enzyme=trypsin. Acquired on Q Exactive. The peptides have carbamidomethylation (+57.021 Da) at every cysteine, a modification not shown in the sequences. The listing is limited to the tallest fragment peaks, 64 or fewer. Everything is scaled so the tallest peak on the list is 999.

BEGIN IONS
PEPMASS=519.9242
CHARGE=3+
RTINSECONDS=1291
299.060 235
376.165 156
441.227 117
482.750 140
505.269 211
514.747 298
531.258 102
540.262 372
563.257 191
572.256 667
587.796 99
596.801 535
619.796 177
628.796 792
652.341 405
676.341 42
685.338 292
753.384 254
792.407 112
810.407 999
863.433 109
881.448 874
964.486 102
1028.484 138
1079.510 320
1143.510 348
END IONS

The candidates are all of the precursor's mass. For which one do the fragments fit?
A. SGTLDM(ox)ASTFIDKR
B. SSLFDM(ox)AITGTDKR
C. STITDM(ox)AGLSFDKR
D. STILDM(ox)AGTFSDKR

D, which is STILDM(ox)AGTFSDKR. The number of matched b and y ions is 0 for A, 0 for B, 3 for C and 12 for D.

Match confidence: 0.99
Explained peaks:
441.23 y8^2
505.27 y4
514.75 y9^2
540.26 y10-CH4SO^2
563.26 y10-H2O^2
572.26 y10^2
596.80 y11-CH4SO^2
619.80 y11-H2O^2
628.80 y11^2
652.34 y5
676.34 y12-H2O^2
685.34 y12^2
753.38 y6
792.41 y7-H2O
810.41 y7
863.43 y8-H2O
881.45 y8
964.49 y9-CH4SO
1028.48 y9
1079.51 y10-CH4SO
1143.51 y10